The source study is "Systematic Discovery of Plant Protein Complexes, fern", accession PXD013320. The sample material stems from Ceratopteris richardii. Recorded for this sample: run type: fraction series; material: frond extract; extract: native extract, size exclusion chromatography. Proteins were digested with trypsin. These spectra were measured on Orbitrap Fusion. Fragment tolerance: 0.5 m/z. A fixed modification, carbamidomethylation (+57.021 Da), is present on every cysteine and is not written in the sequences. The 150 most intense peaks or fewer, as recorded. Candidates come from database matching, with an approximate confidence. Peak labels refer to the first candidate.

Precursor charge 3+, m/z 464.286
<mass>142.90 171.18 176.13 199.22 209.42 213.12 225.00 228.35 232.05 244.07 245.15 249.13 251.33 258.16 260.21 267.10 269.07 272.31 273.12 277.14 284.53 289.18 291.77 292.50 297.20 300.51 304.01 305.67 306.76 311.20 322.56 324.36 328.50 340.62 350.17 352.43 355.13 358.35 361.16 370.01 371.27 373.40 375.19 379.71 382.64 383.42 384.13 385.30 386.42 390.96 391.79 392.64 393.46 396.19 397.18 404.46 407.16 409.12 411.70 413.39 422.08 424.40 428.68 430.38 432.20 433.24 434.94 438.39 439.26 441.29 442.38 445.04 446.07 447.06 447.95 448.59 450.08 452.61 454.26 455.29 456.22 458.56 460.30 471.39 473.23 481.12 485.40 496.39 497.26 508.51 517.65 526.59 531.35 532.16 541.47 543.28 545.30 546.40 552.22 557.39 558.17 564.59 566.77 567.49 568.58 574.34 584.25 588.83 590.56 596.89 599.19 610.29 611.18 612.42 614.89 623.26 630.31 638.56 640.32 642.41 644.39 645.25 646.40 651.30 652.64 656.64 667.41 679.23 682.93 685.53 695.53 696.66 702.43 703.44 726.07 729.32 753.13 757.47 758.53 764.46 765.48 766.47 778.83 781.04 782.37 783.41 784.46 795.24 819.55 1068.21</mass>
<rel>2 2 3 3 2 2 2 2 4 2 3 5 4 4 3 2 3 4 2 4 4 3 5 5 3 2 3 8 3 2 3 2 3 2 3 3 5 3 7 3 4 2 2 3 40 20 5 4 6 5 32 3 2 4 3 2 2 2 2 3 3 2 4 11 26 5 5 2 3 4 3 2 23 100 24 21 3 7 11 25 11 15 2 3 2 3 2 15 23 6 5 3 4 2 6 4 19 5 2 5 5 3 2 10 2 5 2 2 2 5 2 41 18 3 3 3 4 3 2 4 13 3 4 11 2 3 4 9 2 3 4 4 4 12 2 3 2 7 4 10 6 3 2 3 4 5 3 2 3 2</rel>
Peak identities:
| m/z | ion |
|---|---|
| 497.26 | y4 |
| 447.06 | b4 |
| 610.29 | b5 |
| 496.39 | b8²⁺ |
| 764.46 | y6-NH3 |
| 458.56 | precursor-H2O³⁺ |
| 611.18 | b5 13C |
| 765.48 | y6-NH3 13C |
ID: VALYYRKPKPR
Conf.: weak
Other contenders: none in contention